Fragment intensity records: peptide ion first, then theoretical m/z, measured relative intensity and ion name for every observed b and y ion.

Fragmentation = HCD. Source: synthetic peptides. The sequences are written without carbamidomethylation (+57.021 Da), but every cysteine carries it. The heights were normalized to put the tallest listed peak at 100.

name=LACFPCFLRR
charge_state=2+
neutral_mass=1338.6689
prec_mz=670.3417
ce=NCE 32
| peak_mz | Relative | Annotation |
| ---: | ---: | ---: |
| 175.119 | 77 | y1 |
| 185.128 | 26 | b2 |
| 345.159 | 100 | b3 |
| 424.732 | 42 | y6^2+ |
| 492.228 | 9 | b4 |
| 498.266 | 29 | y7^2+ |
| 578.281 | 60 | y8^2+ |
| 591.373 | 6 | y4 |
| 613.800 | 37 | y9^2+ |
| 751.403 | 6 | y5 |
| 848.456 | 45 | y6 |
| 995.524 | 8 | y7 |
| 1155.555 | 8 | y8 |
| 1165.565 | 32 | b9 |
//

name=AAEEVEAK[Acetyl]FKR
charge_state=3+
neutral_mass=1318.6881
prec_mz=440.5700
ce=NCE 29
| peak_mz | Relative | Annotation |
| ---: | ---: | ---: |
| 143.081 | 70 | b2 |
| 175.119 | 29 | y1 |
| 272.124 | 8 | b3 |
| 303.214 | 14 | y2 |
| 310.698 | 9 | y4^2+ |
| 346.216 | 37 | y5^2+ |
| 410.737 | 54 | y6^2+ |
| 450.282 | 39 | y3 |
| 460.272 | 91 | y7^2+ |
| 524.793 | 52 | y8^2+ |
| 589.314 | 76 | y9^2+ |
| 620.388 | 36 | y4 |
| 624.833 | 41 | y10^2+ |
| 629.278 | 1 | b6 |
| 691.425 | 75 | y5 |
| 820.468 | 100 | y6 |
| 919.536 | 31 | y7 |
| 1048.579 | 8 | y8 |
//

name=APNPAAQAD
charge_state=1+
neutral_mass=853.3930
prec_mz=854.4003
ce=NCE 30
| peak_mz | Relative | Annotation |
| ---: | ---: | ---: |
| 169.097 | 12 | b2 |
| 283.140 | 21 | b3 |
| 333.140 | 10 | y3 |
| 380.193 | 22 | b4 |
| 404.178 | 7 | y4 |
| 451.230 | 52 | b5 |
| 522.267 | 45 | b6 |
| 572.267 | 100 | y6 |
| 650.326 | 39 | b7 |
| 686.310 | 6 | y7 |
| 721.363 | 24 | b8 |
| 783.363 | 8 | y8 |
//

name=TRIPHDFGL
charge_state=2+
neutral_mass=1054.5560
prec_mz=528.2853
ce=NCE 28
| peak_mz | Relative | Annotation |
| ---: | ---: | ---: |
| 189.123 | 6 | y2 |
| 258.156 | 7 | b2 |
| 303.180 | 11 | b5^2+ |
| 336.192 | 8 | y3 |
| 360.693 | 100 | b6^2+ |
| 371.240 | 16 | b3 |
| 434.227 | 41 | b7^2+ |
| 451.219 | 2 | y4 |
| 462.738 | 49 | b8^2+ |
| 468.293 | 3 | b4 |
| 588.278 | 6 | y5 |
| 605.352 | 22 | b5 |
| 685.330 | 15 | y6 |
| 720.379 | 26 | b6 |
| 798.414 | 3 | y7 |
| 867.447 | 2 | b7 |
| 924.469 | 3 | b8 |
//

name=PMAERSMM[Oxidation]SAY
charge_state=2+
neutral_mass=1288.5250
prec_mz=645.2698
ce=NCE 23
| peak_mz | Relative | Annotation |
| ---: | ---: | ---: |
| 182.081 | 20 | y1 |
| 229.101 | 16 | b2 |
| 253.118 | 7 | y2 |
| 300.138 | 5 | b3 |
| 340.150 | 7 | y3 |
| 429.180 | 3 | b4 |
| 475.698 | 22 | b8^2+ |
| 487.186 | 3 | y4 |
| 519.214 | 47 | b9^2+ |
| 554.733 | 100 | b10^2+ |
| 585.281 | 5 | b5 |
| 672.313 | 2 | b6 |
| 803.354 | 9 | b7 |
| 861.359 | 4 | y7 |
| 950.389 | 18 | b8 |
| 990.402 | 5 | y8 |
| 1037.421 | 8 | b9 |
| 1061.439 | 36 | y9 |
| 1108.458 | 15 | b10 |
| 1192.479 | 12 | y10 |
//

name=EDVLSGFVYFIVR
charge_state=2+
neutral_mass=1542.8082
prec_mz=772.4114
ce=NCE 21
| peak_mz | Relative | Annotation |
| ---: | ---: | ---: |
| 175.119 | 8 | y1 |
| 245.077 | 28 | b2 |
| 344.145 | 37 | b3 |
| 457.229 | 8 | b4 |
| 544.261 | 14 | b5 |
| 697.403 | 36 | y5 |
| 796.472 | 27 | y6 |
| 943.540 | 13 | y7 |
| 1000.561 | 100 | y8 |
| 1087.594 | 86 | y9 |
| 1200.678 | 30 | y10 |
//

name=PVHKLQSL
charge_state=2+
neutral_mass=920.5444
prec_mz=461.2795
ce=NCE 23
| peak_mz | Relative | Annotation |
| ---: | ---: | ---: |
| 197.128 | 36 | b2 |
| 219.134 | 21 | y2 |
| 334.187 | 7 | b3 |
| 352.216 | 7 | b6^2+ |
| 363.219 | 71 | y6^2+ |
| 395.732 | 29 | b7^2+ |
| 412.753 | 21 | y7^2+ |
| 588.372 | 14 | y5 |
| 703.425 | 14 | b6 |
| 725.430 | 100 | y6 |
| 824.499 | 14 | y7 |
//

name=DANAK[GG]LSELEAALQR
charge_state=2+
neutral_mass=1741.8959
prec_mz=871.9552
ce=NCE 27
| peak_mz | Relative | Annotation |
| ---: | ---: | ---: |
| 175.119 | 8 | y1 |
| 187.071 | 4 | b2 |
| 301.114 | 19 | b3 |
| 303.178 | 13 | y2 |
| 372.151 | 19 | b4 |
| 416.262 | 17 | y3 |
| 487.299 | 20 | y4 |
| 558.336 | 24 | y5 |
| 614.289 | 25 | b5 |
| 686.383 | 20 | y11^2+ |
| 687.378 | 26 | y6 |
| 721.902 | 17 | y12^2+ |
| 727.373 | 24 | b6 |
| 778.923 | 12 | y13^2+ |
| 800.462 | 27 | y7 |
| 814.442 | 11 | y14^2+ |
| 929.505 | 20 | y8 |
| 943.448 | 6 | b8 |
| 1016.537 | 100 | y9 |
| 1056.532 | 6 | b9 |
| 1129.621 | 89 | y10 |
| 1185.575 | 5 | b10 |
| 1256.612 | 5 | b11 |
| 1327.649 | 5 | b12 |
| 1371.759 | 20 | y11 |
| 1440.733 | 6 | b13 |
| 1442.796 | 5 | y12 |
//

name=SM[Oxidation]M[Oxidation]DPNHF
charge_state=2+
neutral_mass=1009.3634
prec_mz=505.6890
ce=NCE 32
| peak_mz | Relative | Annotation |
| ---: | ---: | ---: |
| 166.086 | 6 | y1 |
| 235.075 | 60 | b2 |
| 257.624 | 2 | y4^2+ |
| 303.145 | 56 | y2 |
| 382.110 | 9 | b3 |
| 388.655 | 6 | y6^2+ |
| 417.188 | 12 | y3 |
| 423.149 | 3 | b7^2+ |
| 462.173 | 17 | y7^2+ |
| 497.137 | 20 | b4 |
| 514.241 | 100 | y4 |
| 629.268 | 33 | y5 |
| 708.233 | 8 | b6 |
| 776.303 | 79 | y6 |
//

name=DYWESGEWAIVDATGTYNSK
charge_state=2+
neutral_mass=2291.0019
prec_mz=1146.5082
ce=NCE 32
| peak_mz | Relative | Annotation |
| ---: | ---: | ---: |
| 147.113 | 4 | y1 |
| 234.145 | 15 | y2 |
| 279.098 | 21 | b2 |
| 348.188 | 39 | y3 |
| 465.177 | 32 | b3 |
| 511.251 | 30 | y4 |
| 594.219 | 21 | b4 |
| 612.299 | 16 | y5 |
| 669.320 | 50 | y6 |
| 681.251 | 10 | b5 |
| 738.273 | 13 | b6 |
| 770.368 | 46 | y7 |
| 841.405 | 62 | y8 |
| 867.316 | 22 | b7 |
| 956.432 | 72 | y9 |
| 1053.395 | 16 | b8 |
| 1055.500 | 100 | y10 |
| 1124.432 | 28 | b9 |
| 1168.584 | 70 | y11 |
| 1239.622 | 63 | y12 |
| 1425.701 | 50 | y13 |
| 1554.743 | 12 | y14 |
| 1611.765 | 20 | y15 |
| 1698.797 | 24 | y16 |
| 1827.840 | 10 | y17 |
//

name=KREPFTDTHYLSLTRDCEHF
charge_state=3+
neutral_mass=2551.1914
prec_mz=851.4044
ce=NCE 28
| peak_mz | Relative | Annotation |
| ---: | ---: | ---: |
| 166.086 | 35 | y1 |
| 285.203 | 15 | b2 |
| 303.145 | 55 | y2 |
| 556.778 | 100 | b9^2+ |
| 592.218 | 47 | y4 |
| 638.309 | 84 | b10^2+ |
| 694.852 | 60 | b11^2+ |
| 720.832 | 18 | y11^2+ |
| 794.910 | 20 | b13^2+ |
| 839.886 | 78 | y13^2+ |
| 874.442 | 76 | b7 |
| 923.484 | 25 | b15^2+ |
| 964.394 | 27 | y7 |
| 975.489 | 27 | b8 |
| 980.997 | 85 | b16^2+ |
| 1069.984 | 31 | y17^2+ |
| 1125.534 | 71 | b18^2+ |
| 1134.505 | 25 | y18^2+ |
| 1164.510 | 49 | y9 |
| 1277.594 | 51 | y10 |
| 1440.658 | 18 | y11 |
//